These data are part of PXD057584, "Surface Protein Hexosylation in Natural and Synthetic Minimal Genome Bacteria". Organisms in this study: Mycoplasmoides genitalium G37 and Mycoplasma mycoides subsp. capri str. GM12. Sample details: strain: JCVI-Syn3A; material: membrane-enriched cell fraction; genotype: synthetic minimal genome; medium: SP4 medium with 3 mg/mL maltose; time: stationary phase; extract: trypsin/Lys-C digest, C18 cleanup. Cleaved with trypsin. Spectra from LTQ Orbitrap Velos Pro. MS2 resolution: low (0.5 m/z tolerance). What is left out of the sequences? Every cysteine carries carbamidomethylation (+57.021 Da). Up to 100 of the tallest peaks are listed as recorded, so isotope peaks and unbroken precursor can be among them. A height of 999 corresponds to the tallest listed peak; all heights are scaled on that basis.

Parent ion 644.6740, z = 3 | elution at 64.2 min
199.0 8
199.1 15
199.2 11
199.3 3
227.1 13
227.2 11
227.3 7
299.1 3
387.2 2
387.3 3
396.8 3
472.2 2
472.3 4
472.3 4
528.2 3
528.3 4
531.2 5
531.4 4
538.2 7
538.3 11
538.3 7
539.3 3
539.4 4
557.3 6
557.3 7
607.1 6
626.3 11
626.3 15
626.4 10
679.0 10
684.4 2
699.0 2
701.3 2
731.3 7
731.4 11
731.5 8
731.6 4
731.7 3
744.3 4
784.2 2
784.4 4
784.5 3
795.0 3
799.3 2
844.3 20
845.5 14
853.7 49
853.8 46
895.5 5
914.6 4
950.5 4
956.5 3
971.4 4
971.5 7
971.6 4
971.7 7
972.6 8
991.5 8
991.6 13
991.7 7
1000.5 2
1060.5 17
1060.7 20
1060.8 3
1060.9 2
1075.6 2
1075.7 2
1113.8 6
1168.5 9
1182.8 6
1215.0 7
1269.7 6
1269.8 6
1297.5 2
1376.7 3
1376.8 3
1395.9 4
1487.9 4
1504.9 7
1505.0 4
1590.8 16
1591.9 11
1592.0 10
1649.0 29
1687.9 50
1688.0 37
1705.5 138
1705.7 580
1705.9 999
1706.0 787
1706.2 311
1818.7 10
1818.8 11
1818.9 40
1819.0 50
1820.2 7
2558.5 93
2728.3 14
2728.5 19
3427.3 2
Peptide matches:
1. IIGGSQKPNSGEILFEDK (prob. 90%)
PTMs: none
Molecular formula: C85H138N22O29
Error: +0.1 ppm
Share of listed intensity explained: 32%
Backbone bonds with an ion: 3 of 17
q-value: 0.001
Protein match: Spermidine/putrescine import ATP-binding protein PotA (potA, Q6MU19)
Protein positions: 50-67
Observed mass: 1931.000 Da
Order not fixed by the main ion series: G4-K18
Explained peaks: 844.3 (y16-H2O^2) | 853.7 (y16^2) | 1649.0 (y15) | 1687.9 (y16-H2O) | 1705.9 (y16) | 1819.0 (y17) | 1820.2 (y17 isotope)